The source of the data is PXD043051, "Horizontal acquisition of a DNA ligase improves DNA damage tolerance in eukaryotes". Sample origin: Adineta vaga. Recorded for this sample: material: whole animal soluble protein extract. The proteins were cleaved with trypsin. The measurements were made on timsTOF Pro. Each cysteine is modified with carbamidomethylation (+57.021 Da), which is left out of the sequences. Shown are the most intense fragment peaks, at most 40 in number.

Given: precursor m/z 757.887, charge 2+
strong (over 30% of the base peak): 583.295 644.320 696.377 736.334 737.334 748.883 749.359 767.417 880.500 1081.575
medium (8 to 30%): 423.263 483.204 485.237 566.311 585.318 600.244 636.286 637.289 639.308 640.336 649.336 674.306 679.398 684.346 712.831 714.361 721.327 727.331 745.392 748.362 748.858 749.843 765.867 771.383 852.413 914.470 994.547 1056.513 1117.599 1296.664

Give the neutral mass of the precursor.
The expression (m/z − 1.00728) × 2 evaluates to 1513.759 Da.

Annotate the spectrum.
y3 = 423.263, y4 = 583.295, y5 = 696.377, y6 = 767.417, y7 = 880.500, y8 = 994.547, y9 = 1081.575, y11 = 1296.664, y12^2 = 684.346, b7 = 748.362, b9-H2O = 914.470, precursor-H2O^2 = 748.883

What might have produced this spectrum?
- FASQSNLALCYLK, 99%

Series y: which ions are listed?
y3, y4, y5, y6, y7, y8, y9, y11 and y12.

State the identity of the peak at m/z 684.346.
The peak at m/z 684.346 belongs to y12^2, i.e. the last 12 residues (ASQSNLALCYLK), charge 2+.